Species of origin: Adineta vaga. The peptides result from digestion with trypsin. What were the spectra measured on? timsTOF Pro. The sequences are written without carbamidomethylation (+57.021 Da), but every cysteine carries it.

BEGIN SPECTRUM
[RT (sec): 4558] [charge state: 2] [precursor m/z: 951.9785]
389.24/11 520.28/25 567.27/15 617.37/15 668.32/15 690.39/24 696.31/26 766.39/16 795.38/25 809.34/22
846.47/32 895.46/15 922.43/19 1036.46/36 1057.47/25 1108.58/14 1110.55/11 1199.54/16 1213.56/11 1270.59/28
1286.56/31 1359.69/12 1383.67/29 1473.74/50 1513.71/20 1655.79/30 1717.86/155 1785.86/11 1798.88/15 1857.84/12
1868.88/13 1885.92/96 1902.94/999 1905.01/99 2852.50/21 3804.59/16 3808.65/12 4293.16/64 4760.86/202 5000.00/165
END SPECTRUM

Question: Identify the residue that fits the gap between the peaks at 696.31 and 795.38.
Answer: The two peaks differ by 99.07; this matches valine (V), residue mass 99.07.

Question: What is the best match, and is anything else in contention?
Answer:
- NAPFHEVFDGVGLMIEK: 99%

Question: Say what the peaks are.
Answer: 389.24 is y3, 520.28 is y4, 567.27 is b5, 668.32 is a6, 690.39 is y6, 696.31 is b6, 795.38 is b7, 846.47 is y8, 1057.47 is b9, 1108.58 is y10, 1213.56 is b11, 1270.59 is b12, 1383.67 is b13, 1473.74 is y13, 1717.86 is y15, 1902.94 is precursor

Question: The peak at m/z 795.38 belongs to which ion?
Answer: The peak at m/z 795.38 is assigned to b7, which represents the first 7 residues (NAPFHEV), charge 1+.

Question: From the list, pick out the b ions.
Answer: b5, b6, b7, b9, b11, b12 and b13.